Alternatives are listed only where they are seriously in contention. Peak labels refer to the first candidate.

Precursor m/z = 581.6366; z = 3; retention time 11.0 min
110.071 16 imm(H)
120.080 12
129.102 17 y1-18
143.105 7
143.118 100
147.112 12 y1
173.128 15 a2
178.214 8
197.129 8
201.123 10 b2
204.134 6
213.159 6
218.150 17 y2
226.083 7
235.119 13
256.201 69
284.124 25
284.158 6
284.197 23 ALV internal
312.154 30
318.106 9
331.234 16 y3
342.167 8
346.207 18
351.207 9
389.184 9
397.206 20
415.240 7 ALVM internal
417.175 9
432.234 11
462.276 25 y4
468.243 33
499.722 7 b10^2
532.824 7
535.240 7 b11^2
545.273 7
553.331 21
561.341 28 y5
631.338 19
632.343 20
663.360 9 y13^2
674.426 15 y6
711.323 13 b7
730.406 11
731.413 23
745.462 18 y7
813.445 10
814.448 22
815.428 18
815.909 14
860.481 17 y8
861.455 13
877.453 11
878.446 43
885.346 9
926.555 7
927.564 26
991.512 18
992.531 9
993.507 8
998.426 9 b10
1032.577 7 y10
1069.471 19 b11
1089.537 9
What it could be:
1. LSGC[Carbamidomethyl]HGVTADALVMLAK (99%)
Precursor mass error: +1.4 ppm
Bonds covered: 11 of 16
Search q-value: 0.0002

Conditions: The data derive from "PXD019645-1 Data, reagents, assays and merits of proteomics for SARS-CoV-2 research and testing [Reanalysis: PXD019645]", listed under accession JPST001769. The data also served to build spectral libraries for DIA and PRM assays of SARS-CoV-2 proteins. Protein cleavage by trypsin. Instrument used: Orbitrap Fusion Lumos.